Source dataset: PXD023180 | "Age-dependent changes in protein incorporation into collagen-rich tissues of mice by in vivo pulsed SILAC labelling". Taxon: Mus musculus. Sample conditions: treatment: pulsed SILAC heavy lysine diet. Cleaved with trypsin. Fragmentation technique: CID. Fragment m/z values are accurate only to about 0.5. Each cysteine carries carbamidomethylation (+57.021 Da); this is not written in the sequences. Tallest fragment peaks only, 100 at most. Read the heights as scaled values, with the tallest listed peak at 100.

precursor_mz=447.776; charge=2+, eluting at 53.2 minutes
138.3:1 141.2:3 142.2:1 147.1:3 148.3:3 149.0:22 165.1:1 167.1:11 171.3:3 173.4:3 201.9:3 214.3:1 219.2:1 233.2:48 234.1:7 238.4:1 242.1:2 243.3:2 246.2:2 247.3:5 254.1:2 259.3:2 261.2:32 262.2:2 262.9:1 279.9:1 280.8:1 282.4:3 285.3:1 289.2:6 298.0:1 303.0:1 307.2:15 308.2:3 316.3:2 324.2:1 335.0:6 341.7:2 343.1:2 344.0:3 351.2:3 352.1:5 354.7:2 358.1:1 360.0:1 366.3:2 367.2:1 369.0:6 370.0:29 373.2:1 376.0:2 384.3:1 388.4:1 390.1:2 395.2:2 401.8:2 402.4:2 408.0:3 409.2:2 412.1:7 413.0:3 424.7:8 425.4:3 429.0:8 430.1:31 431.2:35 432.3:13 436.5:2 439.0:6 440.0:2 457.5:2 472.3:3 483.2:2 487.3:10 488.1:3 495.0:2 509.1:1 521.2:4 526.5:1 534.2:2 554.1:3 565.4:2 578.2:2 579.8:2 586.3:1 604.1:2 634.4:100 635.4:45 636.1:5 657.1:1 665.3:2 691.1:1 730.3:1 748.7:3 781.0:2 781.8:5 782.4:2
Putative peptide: LFFLQVK (low, 60%)
Neutral mass: 893.537 Da
Peak identities: y1+ = 147.1 | a2+ = 233.2 | b2+ = 261.2 | y4+ = 487.3 | b4+ = 521.2 | y5+ = 634.4 | y5+ M+1 = 635.4